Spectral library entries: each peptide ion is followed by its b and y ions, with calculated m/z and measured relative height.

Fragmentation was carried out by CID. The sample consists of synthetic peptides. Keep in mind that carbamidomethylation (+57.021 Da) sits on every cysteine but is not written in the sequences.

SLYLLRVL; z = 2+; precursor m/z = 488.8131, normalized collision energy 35
201.123/32 <b2>, 231.170/16 <y2>, 364.187/37 <b3>, 373.732/9 <b6++>, 387.271/33 <y3>,
388.755/53 <y6++>, 423.266/22 <b7++>, 445.297/4 <y7++>, 477.271/32 <b4>, 500.355/65 <y4>,
590.355/18 <b5>, 613.440/47 <y5>, 746.456/31 <b6>, 776.503/100 <y6>, 845.524/24 <b7>

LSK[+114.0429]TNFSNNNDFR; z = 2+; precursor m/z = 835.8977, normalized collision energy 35
322.187/58 <y2>, 437.214/8 <y3>, 443.261/19 <b3>, 544.309/12 <b4>, 551.257/15 <y4>,
560.773/1 <b9++>, 564.247/1 <y9++>, 617.794/1 <b10++>, 658.352/11 <b5>, 665.300/26 <y5>,
675.308/2 <b11++>, 735.840/70 <y11++>, 748.842/2 <b12++>, 779.343/100 <y6>, 805.420/35 <b6>,
866.375/87 <y7>, 892.452/10 <b7>, 1006.495/10 <b8>, 1013.444/43 <y8>, 1120.538/8 <b9>,
1127.486/53 <y9>, 1228.534/70 <y10>, 1234.581/7 <b10>, 1349.608/40 <b11>, 1496.676/6 <b12>

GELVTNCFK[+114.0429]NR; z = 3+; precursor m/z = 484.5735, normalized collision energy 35
187.071/9 <b2>, 289.162/2 <y2>, 300.155/9 <b3>, 339.688/1 <y4++>, 399.224/6 <b4>,
419.703/2 <y5++>, 476.725/3 <y6++>, 527.248/45 <y7++>, 531.300/2 <y3>, 576.783/58 <y8++>,
633.325/100 <y9++>

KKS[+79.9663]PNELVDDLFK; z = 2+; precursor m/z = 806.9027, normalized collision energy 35
257.197/9 <b2>, 294.181/14 <y2>, 407.265/28 <y3>, 424.196/5 <b3>, 425.239/2 <y7++>,
439.213/2 <b7++>, 488.747/39 <b8++>, 489.761/9 <y8++>, 521.248/4 <b4>, 522.292/86 <y4>,
546.782/11 <y9++>, 595.309/5 <y10++>, 603.774/5 <b10++>, 635.291/16 <b5>, 637.319/30 <y5>,
660.316/16 <b11++>, 678.808/11 <y11++>, 733.850/61 <b12++>, 736.388/21 <y6>, 742.855/100 <y12++>,
764.334/39 <b6>, 849.472/26 <y7>, 877.418/4 <b7>, 976.486/12 <b8>, 978.514/7 <y8>,
1091.513/39 <b9>, 1092.557/19 <y9>, 1189.610/79 <y10>, 1206.540/16 <b10>, 1319.624/9 <b11>,
1356.608/18 <y11>, 1466.693/18 <b12>, 1484.703/4 <y12>

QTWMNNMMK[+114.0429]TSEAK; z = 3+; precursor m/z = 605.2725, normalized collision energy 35
217.616/5 <y4++>, 218.150/21 <y2>, 230.114/5 <b2>, 268.140/2 <y5++>, 347.193/6 <y3>,
389.209/46 <y6++>, 416.193/5 <b3>, 434.225/17 <y4>, 454.729/43 <y7++>, 520.249/34 <y8++>,
535.272/57 <y5>, 547.233/12 <b4>, 577.271/58 <y9++>, 634.292/100 <y10++>, 640.273/3 <b9++>,
661.276/3 <b5>, 690.797/7 <b10++>, 699.812/34 <y11++>, 734.312/8 <b11++>, 775.319/5 <b6>,
777.410/39 <y6>, 792.852/73 <y12++>, 798.834/19 <b12++>, 834.352/8 <b13++>, 843.376/9 <y13++>,
906.360/3 <b7>, 908.451/26 <y7>, 1037.400/3 <b8>, 1039.491/4 <y8>

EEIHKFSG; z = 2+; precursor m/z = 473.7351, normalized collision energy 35
163.071/17 <y2>, 259.092/35 <b2>, 288.150/43 <y5++>, 310.140/31 <y3>, 319.169/3 <b5++>,
344.692/72 <y6++>, 372.177/8 <b3>, 392.703/17 <b6++>, 409.214/17 <y7++>, 436.219/26 <b7++>,
438.235/94 <y4>, 509.235/22 <b4>, 575.294/100 <y5>, 637.330/37 <b5>, 688.378/55 <y6>,
784.399/12 <b6>

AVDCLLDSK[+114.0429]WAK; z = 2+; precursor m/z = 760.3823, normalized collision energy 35
218.150/2 <y2>, 286.140/3 <b3>, 404.229/25 <y3>, 424.717/7 <y6++>, 446.170/5 <b4>,
537.801/16 <y8++>, 559.254/24 <b5>, 617.816/29 <y9++>, 646.367/26 <y4>, 651.811/1 <b10++>,
672.339/28 <b6>, 675.330/60 <y10++>, 687.330/2 <b11++>, 724.864/10 <y11++>, 733.399/82 <y5>,
787.365/32 <b7>, 848.426/100 <y6>, 874.398/9 <b8>, 961.510/79 <y7>, 1074.594/23 <y8>,
1116.535/11 <b9>, 1234.625/7 <y9>, 1302.615/11 <b10>, 1349.652/10 <y10>, 1373.652/18 <b11>

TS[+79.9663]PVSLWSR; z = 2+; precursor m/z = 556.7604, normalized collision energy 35
175.119/5 <y1>, 262.151/21 <y2>, 269.053/43 <b2>, 281.161/1 <y4++>, 422.737/68 <y7++>,
448.230/48 <y3>, 465.174/35 <b4>, 506.237/6 <y8++>, 561.314/7 <y4>, 648.346/82 <y5>,
665.291/3 <b6>, 747.415/11 <y6>, 844.468/100 <y7>, 851.370/3 <b7>, 938.402/2 <b8>,
1011.466/1 <y8>

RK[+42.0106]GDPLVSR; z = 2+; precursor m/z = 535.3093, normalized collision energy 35
175.119/1 <y1>, 499.262/98 <b4>, 571.356/100 <y5>, 709.399/2 <b6>, 808.468/4 <b7>,
895.500/2 <b8>, 913.510/2 <y8>

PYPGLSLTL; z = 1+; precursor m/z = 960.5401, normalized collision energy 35
415.198/3 <b4>, 528.282/9 <b5>, 615.314/5 <b6>, 700.424/100 <y7>, 728.398/11 <b7>,
829.445/16 <b8>, 863.487/3 <y8>

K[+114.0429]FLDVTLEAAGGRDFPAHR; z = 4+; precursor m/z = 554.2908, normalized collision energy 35
175.119/2 <y1>, 240.638/9 <y4++>, 252.152/1 <b3++>, 312.178/3 <y2>, 314.172/23 <y5++>,
338.174/1 <y9+++>, 359.200/1 <b5++>, 361.853/3 <y10+++>, 371.685/2 <y6++>, 383.215/5 <y3>,
385.532/5 <y11+++>, 390.214/4 <b2>, 409.724/9 <b6++>, 428.546/2 <y12+++>, 449.736/4 <y7++>,
466.266/30 <b7++>, 478.246/14 <y8++>, 480.268/17 <y4>, 491.600/2 <b13+++>, 499.923/12 <y14+++>,
503.298/6 <b3>, 506.757/81 <y9++>, 529.942/6 <b14+++>, 530.787/32 <b8++>, 532.946/11 <y15+++>,
542.276/100 <y10++>, 566.306/12 <b9++>, 571.289/3 <y16+++>, 577.794/89 <y11++>, 578.965/3 <b15+++>,
601.824/9 <b10++>, 608.983/4 <y17+++>, 611.316/2 <b16+++>, 618.325/8 <b4>, 627.336/6 <y5>,
630.335/5 <b11++>, 634.995/2 <b17+++>, 642.316/84 <y12++>, 658.006/8 <y18+++>, 658.846/3 <b12++>,
680.681/5 <b18+++>, 698.858/33 <y13++>, 717.393/25 <b5>, 736.896/3 <b13++>, 742.363/2 <y6>,
749.381/8 <y14++>, 794.410/35 <b14++>, 798.916/2 <y15++>, 818.441/19 <b6>, 856.429/1 <y16++>,
867.944/10 <b15++>, 931.525/8 <b7>, 1060.567/2 <b8>

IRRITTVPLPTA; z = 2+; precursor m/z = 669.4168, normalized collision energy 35
270.192/21 <b2>, 288.155/79 <y3>, 371.240/6 <b6++>, 401.239/6 <y4>, 420.774/13 <b7++>,
426.294/11 <b3>, 469.301/45 <b8++>, 498.292/38 <y5>, 525.843/85 <b9++>, 534.824/25 <y10++>,
539.378/11 <b4>, 574.369/28 <b10++>, 597.361/36 <y6>, 612.875/32 <y11++>, 624.893/49 <b11++>,
640.425/13 <b5>, 698.408/9 <y7>, 741.473/8 <b6>, 799.456/13 <y8>, 840.541/51 <b7>,
912.540/100 <y9>, 937.594/11 <b8>, 1050.678/36 <b9>, 1068.641/13 <y10>